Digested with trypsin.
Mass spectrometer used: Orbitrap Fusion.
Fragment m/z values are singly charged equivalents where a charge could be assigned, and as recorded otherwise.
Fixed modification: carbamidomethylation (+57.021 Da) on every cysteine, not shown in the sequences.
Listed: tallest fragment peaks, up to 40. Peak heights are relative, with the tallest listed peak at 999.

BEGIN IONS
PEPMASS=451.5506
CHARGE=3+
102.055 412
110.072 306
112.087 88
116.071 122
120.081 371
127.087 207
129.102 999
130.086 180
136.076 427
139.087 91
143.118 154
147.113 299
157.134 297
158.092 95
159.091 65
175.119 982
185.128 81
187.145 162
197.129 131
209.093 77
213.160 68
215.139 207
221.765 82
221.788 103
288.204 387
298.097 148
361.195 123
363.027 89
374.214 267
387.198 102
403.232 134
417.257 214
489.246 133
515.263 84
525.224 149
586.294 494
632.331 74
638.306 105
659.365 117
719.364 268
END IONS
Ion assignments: 102.055 E immonium, 110.072 H immonium, 112.087 R-NH3 immonium, 158.092 y1-NH3, 175.119 y1, 298.097 b2, 374.214 y3, 489.246 y4, 525.224 b5, 586.294 y5, 638.306 b6
Proposed sequence: HCVAGLEPDAQR
Certainty: 99%
PTMs: only the fixed ones; Formula: C55H89N19O19S; Calculated monoisotopic mass: 1351.6303 Da; Precursor mass error: -0.2 ppm; Observed mass: 1351.630 Da